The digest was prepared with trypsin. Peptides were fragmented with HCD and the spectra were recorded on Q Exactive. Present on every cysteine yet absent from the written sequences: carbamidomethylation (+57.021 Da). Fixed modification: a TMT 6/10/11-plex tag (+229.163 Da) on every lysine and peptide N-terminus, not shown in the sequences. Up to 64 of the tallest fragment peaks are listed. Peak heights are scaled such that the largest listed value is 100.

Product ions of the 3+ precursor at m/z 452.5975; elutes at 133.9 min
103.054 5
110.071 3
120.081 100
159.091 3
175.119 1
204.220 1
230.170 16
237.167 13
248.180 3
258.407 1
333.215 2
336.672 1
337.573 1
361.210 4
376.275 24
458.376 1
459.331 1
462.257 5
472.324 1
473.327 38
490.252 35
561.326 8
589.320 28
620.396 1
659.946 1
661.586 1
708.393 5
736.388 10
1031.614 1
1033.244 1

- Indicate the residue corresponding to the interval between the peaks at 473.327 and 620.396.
  Measured gap 147.069 versus residue mass 147.068: a match to phenylalanine (F).

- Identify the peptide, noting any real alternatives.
  MEVFFPK [99%]

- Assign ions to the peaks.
  120.081 = immonium F, 230.170 = tag ion, 237.167 = y2++, 333.215 = a1, 361.210 = b1, 376.275 = y1, 462.257 = a2, 473.327 = y2, 490.252 = b2, 561.326 = a3, 589.320 = b3, 620.396 = y3, 708.393 = a4, 736.388 = b4

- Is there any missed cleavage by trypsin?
  No, none.

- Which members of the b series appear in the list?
  b1, b2, b3 and b4.

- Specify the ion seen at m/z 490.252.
  m/z 490.252 is due to b2, that is, the first 2 residues (ME), charge 1+.

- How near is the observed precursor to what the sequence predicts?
  Error in ppm: -1.3 (calculated m/z 452.5981).